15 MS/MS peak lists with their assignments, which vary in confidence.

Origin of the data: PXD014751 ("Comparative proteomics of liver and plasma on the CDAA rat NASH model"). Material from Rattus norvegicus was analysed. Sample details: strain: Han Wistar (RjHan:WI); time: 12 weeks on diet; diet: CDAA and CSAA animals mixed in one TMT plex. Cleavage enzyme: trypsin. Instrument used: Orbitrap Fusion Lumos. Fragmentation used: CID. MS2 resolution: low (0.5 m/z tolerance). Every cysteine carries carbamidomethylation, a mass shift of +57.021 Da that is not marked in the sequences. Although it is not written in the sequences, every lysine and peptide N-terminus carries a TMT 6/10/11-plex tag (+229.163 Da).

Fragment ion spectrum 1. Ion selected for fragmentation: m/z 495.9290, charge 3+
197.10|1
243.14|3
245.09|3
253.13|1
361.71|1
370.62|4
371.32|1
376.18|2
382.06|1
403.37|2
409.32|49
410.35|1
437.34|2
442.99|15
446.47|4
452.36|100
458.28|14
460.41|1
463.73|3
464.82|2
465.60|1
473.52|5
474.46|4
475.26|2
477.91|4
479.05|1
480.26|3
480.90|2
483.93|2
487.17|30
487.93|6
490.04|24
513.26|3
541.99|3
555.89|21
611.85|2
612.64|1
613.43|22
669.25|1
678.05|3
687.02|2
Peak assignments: 513.26 is y4 | 555.89 is b7++ | 613.43 is b8++ | 409.32 is b8+++ | 678.05 is b9++ | 452.36 is b9+++ | 243.14 is y2-H2O | 487.17 is b6++ or y8++ | 490.04 is p-H2O+++
Assignment: RQPQPHHN[Deamidated]EL, probability 80%; else RQ[Deamidated]PQPHHNEL, probability 5%; else something unlisted, probability 15%
Positional isomers that this scan does not fully resolve.

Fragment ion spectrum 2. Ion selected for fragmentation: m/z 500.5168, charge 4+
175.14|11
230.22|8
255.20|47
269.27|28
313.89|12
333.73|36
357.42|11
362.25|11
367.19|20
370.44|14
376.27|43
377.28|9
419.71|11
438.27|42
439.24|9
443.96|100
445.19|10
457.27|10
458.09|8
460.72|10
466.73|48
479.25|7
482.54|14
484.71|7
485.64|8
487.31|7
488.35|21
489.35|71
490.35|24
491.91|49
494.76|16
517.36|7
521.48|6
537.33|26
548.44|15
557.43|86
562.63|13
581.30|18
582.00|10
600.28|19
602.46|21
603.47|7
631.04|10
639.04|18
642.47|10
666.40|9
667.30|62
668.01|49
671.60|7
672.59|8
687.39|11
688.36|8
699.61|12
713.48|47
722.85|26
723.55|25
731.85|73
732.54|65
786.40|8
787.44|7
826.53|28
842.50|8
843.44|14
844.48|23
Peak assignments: 376.27 is y1 | 489.35 is y2 | 602.46 is y3 | 370.44 is y4++ | 443.96 is y5++ | 581.30 is y7++ | 639.04 is y8++ | 667.30 is y9++ | 731.85 is y10++ | 521.48 is y11+++ | 367.19 is b1 | 438.27 is b2 | 537.33 is b3 | 269.27 is b3++ | 666.40 is b4 | 333.73 is b4++ | 362.25 is b5++ | 419.71 is b6++ | 557.43 is b8++ | 631.04 is b9++ | 699.61 is b10++ | 466.73 is b10+++ | 548.44 is b8-H2O++ | 377.28 is y1 M+1 | 439.24 is b2 M+1 | 490.35 is y2 M+1 | 603.47 is y3 M+1
Assignment: HAVEGDCDFHILK, probability 99%
Mods: only the fixed ones; Mass error: -0.9 ppm; From protein: Alpha-2-HS-glycoprotein (Ahsg, P24090); Species: Rattus norvegicus

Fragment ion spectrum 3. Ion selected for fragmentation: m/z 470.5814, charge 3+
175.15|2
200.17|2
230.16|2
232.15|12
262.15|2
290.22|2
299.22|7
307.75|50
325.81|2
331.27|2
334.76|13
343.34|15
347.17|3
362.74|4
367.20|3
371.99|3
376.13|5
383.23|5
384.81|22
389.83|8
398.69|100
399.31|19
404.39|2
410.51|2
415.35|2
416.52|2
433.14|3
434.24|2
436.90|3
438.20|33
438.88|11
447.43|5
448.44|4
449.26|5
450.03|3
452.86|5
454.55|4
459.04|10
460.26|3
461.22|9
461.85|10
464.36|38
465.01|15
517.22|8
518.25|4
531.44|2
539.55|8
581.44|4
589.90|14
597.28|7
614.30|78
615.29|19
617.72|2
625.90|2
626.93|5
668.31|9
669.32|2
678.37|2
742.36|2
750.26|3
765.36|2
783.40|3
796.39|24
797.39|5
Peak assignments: 232.15 is y2 | 347.17 is y3 | 517.22 is y5 | 614.30 is y6 | 307.75 is y6++ | 742.36 is y7 | 367.20 is b1 | 597.28 is b3 | 668.31 is b4 | 334.76 is b4++ | 796.39 is b5 | 398.69 is b5++ | 589.90 is b9++ | 438.20 is b6-H2O++ | 464.36 is p-H2O+++ | 615.29 is y6 M+1 | 669.32 is b4 M+1 | 797.39 is b5 M+1
Assignment: HTEAQPGLDGR, probability 99%
Mods: only the fixed ones; Mass error: -2.7 ppm; From protein: Choline dehydrogenase, mitochondrial (Chdh, Q6UPE0); Species: Rattus norvegicus

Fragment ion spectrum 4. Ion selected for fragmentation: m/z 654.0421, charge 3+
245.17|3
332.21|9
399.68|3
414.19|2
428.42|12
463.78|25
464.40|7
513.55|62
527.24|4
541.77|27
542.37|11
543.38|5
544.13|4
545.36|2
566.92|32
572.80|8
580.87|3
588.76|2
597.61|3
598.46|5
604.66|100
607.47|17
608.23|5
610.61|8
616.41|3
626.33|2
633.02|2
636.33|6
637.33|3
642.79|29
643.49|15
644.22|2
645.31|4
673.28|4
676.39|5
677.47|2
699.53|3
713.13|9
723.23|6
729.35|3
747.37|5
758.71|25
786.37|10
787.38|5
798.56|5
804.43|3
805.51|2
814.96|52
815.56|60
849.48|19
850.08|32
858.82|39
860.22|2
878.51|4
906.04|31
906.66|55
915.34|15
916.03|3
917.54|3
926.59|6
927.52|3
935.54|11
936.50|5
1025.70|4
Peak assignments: 245.17 is y2 | 332.21 is y3 | 676.39 is y6 | 747.37 is y7 | 878.51 is y8 | 935.54 is y9 | 699.53 is b5 | 798.56 is b6 | 926.59 is b8 | 463.78 is b8++ | 1025.70 is b9 | 513.55 is b9++ | 541.77 is b10++ | 607.47 is b11++ | 642.79 is b12++ | 758.71 is b14++ | 814.96 is b15++ | 858.82 is b16++ | 915.34 is b17++ | 849.48 is b16-H2O++ | 906.04 is b17-H2O++ | 428.42 is b7++ or y4-NH3 | 677.47 is y6 M+1 | 927.52 is b8 M+1 | 936.50 is y9 M+1
Assignment: ITVVGVGAVGMACAISIL, probability 90%
Mods: only the fixed ones; Mass error: -2.8 ppm

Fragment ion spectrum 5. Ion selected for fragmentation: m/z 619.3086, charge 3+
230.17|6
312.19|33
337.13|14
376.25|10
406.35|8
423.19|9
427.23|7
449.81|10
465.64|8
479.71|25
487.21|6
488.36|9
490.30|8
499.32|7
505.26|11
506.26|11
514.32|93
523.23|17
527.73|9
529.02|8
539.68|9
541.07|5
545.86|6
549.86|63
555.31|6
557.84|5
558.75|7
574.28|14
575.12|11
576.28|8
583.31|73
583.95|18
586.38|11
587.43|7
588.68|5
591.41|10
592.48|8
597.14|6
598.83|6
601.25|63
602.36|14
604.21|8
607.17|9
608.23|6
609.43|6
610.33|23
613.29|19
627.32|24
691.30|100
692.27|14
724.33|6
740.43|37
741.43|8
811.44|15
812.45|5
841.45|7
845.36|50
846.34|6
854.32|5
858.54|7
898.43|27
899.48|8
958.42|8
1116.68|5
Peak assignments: 312.19 is y2 | 427.23 is y3 | 514.32 is y4 | 627.32 is y5 | 740.43 is y6 | 811.44 is y7 | 406.35 is y7++ | 898.43 is y8 | 449.81 is y8++ | 506.26 is y9++ | 583.31 is y11++ | 505.26 is b2 | 576.28 is b3 | 691.30 is b4 | 845.36 is b6 | 423.19 is b6++ | 958.42 is b7 | 479.71 is b7++ | 523.23 is b8++ | 558.75 is b9++ | 841.45 is b14++ | 610.33 is y5-NH3 | 574.28 is y11-H2O++ | 487.21 is b2-H2O | 549.86 is b9-H2O++ | 613.29 is p-H2O+++ | 692.27 is b4 M+1 | 741.43 is y6 M+1 | 812.45 is y7 M+1 | 846.34 is b6 M+1 | 899.48 is y8 M+1
Assignment: CN[Deamidated]ADPGLSALLSDHR, probability 98%
Mods: deamidation on N2; Mass error: -3.1 ppm; From protein: Hemopexin (Hpx, P20059); Species: Rattus norvegicus

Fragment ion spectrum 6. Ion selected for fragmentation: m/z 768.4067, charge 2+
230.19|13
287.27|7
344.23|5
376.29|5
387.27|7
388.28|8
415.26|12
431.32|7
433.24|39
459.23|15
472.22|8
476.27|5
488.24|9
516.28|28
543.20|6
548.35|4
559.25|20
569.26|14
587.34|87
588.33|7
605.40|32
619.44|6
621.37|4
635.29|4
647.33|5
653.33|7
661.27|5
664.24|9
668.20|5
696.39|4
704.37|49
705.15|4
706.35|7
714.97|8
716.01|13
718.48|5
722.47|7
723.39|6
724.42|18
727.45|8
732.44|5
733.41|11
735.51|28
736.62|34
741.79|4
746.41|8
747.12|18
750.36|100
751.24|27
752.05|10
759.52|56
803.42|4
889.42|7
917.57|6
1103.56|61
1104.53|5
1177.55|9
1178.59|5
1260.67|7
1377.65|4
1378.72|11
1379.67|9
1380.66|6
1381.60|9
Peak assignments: 376.29 is y1 | 433.24 is y2 | 548.35 is y3 | 733.41 is y5 | 1177.55 is y10 | 647.33 is b4 | 704.37 is b5 | 803.42 is b6 | 917.57 is b7 | 1103.56 is b9 | 415.26 is y2-H2O | 516.28 is b3-NH3 | 759.52 is p-H2O++ | 1104.53 is b9 M+1 | 1178.59 is y10 M+1
Assignment: ESSNGVNAN[Deamidated]GK, probability 99%
Mods: deamidation on N9; Mass error: -0.3 ppm; From protein: Glycogen phosphorylase, liver form (Pygl, P09811); Species: Rattus norvegicus

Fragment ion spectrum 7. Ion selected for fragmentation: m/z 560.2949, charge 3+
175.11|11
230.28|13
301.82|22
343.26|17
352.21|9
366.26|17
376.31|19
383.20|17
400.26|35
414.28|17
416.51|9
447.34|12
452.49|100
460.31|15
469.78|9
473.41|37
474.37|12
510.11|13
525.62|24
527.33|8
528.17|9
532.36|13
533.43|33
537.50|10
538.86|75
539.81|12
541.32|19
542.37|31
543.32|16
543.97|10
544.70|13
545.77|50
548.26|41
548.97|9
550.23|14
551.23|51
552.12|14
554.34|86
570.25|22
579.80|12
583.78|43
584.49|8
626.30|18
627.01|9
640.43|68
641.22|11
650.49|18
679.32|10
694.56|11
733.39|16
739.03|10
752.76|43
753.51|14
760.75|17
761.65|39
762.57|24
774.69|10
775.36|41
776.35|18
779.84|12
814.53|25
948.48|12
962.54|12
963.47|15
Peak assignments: 175.11 is y1 | 400.26 is y3 | 570.25 is y5 | 733.39 is y6 | 948.48 is y8 | 301.82 is b3++ | 366.26 is b4++ | 583.78 is b8++ | 640.43 is b9++ | 752.76 is b11++ | 383.20 is y3-NH3 | 554.34 is p-H2O+++
Assignment: TRDETNYGIPQR, probability 99%
Mods: only the fixed ones; Mass error: -0.5 ppm; From protein: Small ribosomal subunit protein RACK1 (Rack1, P63245); Species: Rattus norvegicus

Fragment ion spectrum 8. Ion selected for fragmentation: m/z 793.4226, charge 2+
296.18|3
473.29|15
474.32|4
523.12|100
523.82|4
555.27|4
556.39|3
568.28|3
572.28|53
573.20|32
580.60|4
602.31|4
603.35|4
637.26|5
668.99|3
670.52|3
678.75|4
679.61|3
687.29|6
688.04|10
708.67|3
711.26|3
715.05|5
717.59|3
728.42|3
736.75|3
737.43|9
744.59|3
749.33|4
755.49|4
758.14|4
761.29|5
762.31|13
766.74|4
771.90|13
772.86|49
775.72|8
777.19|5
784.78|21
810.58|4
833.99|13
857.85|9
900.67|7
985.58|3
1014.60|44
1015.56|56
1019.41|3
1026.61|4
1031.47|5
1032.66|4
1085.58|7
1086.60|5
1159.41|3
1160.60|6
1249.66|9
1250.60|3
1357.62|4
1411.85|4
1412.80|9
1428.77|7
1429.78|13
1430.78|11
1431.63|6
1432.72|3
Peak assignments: 602.31 is y6
Assignment: YYLDSLDRIGAA, probability 45%; else something unlisted, probability 55%

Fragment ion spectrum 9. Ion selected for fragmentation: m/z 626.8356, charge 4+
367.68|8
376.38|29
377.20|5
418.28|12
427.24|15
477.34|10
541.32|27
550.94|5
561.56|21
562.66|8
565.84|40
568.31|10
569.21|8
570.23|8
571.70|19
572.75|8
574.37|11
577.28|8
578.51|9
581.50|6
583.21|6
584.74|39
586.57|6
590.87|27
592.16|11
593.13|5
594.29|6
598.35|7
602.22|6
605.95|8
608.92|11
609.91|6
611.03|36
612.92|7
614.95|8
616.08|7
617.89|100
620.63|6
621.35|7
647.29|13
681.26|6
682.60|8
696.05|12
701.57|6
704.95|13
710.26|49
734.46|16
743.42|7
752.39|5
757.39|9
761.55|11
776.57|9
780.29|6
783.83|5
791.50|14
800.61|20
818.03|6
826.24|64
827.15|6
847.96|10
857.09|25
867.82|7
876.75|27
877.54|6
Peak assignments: 376.38 is y1 | 477.34 is y2 | 752.39 is y4 | 427.24 is y5++ | 541.32 is y7++ | 857.09 is y13++ | 590.87 is y14+++ | 621.35 is b3 | 734.46 is b4 | 791.50 is b5 | 776.57 is b12++ | 826.24 is b13++ | 574.37 is y3-H2O | 876.75 is b14++ or y14-H2O++ | 377.20 is y1 M+1
Assignment: YIDIGPNGLLHEVTCDTK at M+1, probability 98%
Mods: only the fixed ones; From protein: Cytochrome P450 2C13, male-specific (Cyp2c13, P20814); Species: Rattus norvegicus

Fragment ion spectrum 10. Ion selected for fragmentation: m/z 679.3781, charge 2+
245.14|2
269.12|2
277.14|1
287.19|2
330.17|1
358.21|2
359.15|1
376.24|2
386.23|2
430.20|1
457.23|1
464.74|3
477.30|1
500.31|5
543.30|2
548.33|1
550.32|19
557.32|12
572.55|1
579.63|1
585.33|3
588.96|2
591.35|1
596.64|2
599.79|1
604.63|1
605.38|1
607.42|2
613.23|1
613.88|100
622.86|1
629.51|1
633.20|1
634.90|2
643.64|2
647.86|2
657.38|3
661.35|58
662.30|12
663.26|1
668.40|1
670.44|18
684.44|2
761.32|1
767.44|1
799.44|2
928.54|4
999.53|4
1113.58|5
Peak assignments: 585.33 is b3 | 684.44 is b4 | 928.54 is b6 | 999.53 is b7 | 1113.58 is b8 | 657.38 is y6-NH3 | 557.32 is a3 | 670.44 is p-H2O++
Assignment: NIQVDEANLL, probability 90%
Mods: only the fixed ones; Mass error: -2.6 ppm; From protein: Ubiquitin-conjugating enzyme E2L 3 (Ube2l3, A0ABK0LLL1); Species: Rattus norvegicus

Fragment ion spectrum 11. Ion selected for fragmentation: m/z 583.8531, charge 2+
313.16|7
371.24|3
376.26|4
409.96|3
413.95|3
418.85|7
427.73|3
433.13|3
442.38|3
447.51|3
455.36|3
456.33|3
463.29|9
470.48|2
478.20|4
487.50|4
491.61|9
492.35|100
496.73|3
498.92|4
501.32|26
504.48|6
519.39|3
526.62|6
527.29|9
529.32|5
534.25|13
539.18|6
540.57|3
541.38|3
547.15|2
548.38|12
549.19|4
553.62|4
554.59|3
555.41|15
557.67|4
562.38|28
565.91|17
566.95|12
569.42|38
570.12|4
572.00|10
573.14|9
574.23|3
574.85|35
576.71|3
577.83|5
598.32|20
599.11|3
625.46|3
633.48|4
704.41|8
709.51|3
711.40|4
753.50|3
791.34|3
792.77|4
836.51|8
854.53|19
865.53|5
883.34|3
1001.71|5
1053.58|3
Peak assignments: 313.16 is y2 | 501.32 is y4 | 598.32 is y5 | 711.40 is y6 | 569.42 is b3 | 753.50 is b5 | 854.53 is b6 | 1001.71 is b7 | 836.51 is b6-H2O | 541.38 is a3 | 574.85 is p-H2O++
Assignment: LLLPSTFF, probability 99%
Mods: only the fixed ones; Mass error: -2.9 ppm; From protein: E3 SUMO-protein ligase RanBP2 (Ranbp2, A0A8I5YC36); Species: Rattus norvegicus

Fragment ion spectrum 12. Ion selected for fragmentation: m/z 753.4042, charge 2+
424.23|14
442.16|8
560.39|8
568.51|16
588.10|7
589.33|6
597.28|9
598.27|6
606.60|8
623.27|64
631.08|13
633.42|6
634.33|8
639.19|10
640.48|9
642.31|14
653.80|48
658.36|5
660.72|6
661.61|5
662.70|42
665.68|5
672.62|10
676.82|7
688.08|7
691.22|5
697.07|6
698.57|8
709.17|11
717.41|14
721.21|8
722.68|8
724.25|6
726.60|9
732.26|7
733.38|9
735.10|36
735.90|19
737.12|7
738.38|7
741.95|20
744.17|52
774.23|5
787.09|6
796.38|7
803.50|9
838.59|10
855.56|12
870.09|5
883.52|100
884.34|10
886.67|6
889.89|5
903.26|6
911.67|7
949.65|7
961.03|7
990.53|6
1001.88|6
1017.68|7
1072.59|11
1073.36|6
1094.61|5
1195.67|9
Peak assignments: 623.27 is y5 | 642.31 is b4 | 883.52 is b6 | 1094.61 is b8 | 1195.67 is b9 | 733.38 is y6-H2O | 855.56 is a6 | 744.17 is p-H2O++ | 884.34 is b6 M+1
Assignment: LIADLQPNTEY, probability 55%; else something unlisted, probability 45%

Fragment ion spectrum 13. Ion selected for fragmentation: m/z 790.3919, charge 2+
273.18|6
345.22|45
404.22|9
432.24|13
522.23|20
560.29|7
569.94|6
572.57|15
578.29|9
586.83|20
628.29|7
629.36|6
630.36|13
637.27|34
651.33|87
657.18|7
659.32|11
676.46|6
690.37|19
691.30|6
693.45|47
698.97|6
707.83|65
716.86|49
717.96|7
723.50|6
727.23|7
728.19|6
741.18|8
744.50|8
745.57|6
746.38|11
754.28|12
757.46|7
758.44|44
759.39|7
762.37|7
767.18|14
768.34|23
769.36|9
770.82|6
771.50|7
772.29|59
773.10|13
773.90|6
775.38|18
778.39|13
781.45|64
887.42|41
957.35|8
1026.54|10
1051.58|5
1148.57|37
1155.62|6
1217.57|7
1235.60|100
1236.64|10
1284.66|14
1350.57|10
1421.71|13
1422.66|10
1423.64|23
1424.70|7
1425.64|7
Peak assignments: 693.45 is y5 | 1051.58 is y8 | 1148.57 is y9 | 1235.60 is y10 | 345.22 is b1 | 432.24 is b2 | 630.36 is b4 | 758.44 is b5 | 887.42 is b6 | 522.23 is b7++ | 586.83 is b8++ | 651.33 is b9++ | 707.83 is b10++ | 676.46 is y5-NH3 | 1217.57 is y10-H2O | 1026.54 is b7-NH3 | 1155.62 is b8-NH3 | 1284.66 is b9-NH3 | 404.22 is a2 | 781.45 is p-H2O++ | 759.39 is b5 M+1 | 1236.64 is y10 M+1
Assignment: DSPTQEREELF, probability 99%
Mods: only the fixed ones; Mass error: -2.3 ppm

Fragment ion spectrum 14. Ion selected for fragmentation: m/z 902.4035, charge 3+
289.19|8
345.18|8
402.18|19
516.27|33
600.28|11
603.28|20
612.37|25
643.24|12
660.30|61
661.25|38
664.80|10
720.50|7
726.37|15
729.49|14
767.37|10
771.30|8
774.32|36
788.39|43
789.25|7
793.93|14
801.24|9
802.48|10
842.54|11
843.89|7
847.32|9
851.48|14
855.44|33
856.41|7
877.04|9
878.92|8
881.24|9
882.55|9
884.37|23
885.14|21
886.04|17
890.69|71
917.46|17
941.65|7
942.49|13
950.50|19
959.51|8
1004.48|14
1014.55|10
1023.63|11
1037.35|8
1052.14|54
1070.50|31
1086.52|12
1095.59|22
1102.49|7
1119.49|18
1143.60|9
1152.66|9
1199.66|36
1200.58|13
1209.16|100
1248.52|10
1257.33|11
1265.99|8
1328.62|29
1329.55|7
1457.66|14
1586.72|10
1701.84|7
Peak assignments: 289.19 is y2 | 516.27 is y4 | 603.28 is y5 | 660.30 is y6 | 788.39 is y7 | 917.46 is y8 | 1004.48 is y9 | 1119.49 is y10 | 1248.52 is y11 | 882.55 is y15++ | 345.18 is b1 | 612.37 is b4 | 726.37 is b5 | 855.44 is b6 | 942.49 is b7 | 1070.50 is b8 | 1199.66 is b9 | 600.28 is b9++ | 1328.62 is b10 | 664.80 is b10++ | 1457.66 is b11 | 729.49 is b11++ | 1586.72 is b12 | 793.93 is b12++ | 1701.84 is b13 | 851.48 is b13++ | 959.51 is b15++ | 1023.63 is b16++ | 1052.14 is b17++ | 1095.59 is b18++ | 1209.16 is b20++ | 1265.99 is b21++ | 643.24 is y6-NH3 | 771.30 is y7-NH3 | 1102.49 is y10-NH3 | 720.50 is b11-H2O++ | 842.54 is b13-H2O++ | 950.50 is b15-H2O++ | 1014.55 is b16-H2O++ | 1086.52 is b18-H2O++ | 402.18 is y3 or b2 | 1143.60 is b19-H2O++ or y20-H2O++ | 1152.66 is y20++ or b19++ | 789.25 is y7 M+1 | 856.41 is b6 M+1 | 1200.58 is b9 M+1 | 1329.55 is b10 M+1
Assignment: N[Deamidated]GPLNESQEEEEDSEQGSNLNR, probability 98%
Mods: deamidation on N1; Mass error: -0.5 ppm; From protein: Serine/threonine-protein kinase TAO3 (Taok3, Q53UA7); Species: Rattus norvegicus

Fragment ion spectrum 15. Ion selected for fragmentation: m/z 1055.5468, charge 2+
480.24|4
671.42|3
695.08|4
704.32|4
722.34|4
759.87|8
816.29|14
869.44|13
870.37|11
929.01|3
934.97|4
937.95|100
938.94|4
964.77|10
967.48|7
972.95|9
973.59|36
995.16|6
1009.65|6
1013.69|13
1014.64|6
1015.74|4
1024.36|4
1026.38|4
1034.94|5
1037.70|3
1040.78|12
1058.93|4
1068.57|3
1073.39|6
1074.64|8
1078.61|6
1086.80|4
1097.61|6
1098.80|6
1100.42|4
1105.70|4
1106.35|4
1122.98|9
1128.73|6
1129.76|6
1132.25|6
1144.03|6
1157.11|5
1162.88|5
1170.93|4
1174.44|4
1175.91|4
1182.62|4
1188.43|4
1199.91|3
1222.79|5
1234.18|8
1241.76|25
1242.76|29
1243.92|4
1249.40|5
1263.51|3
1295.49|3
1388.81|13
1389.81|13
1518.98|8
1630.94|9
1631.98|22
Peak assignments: 480.24 is y4 | 722.34 is y6 | 869.44 is y7 | 1097.61 is y9 | 671.42 is b5 | 1013.69 is b8 | 1128.73 is b9 | 1241.76 is b10 | 1388.81 is b11 | 1630.94 is b13 | 704.32 is y6-H2O | 1014.64 is b8 M+1 | 1129.76 is b9 M+1 | 1389.81 is b11 M+1
Assignment: AGLTVNDIDIFEINEAF, probability 90%
Mods: only the fixed ones; Mass error: -2.0 ppm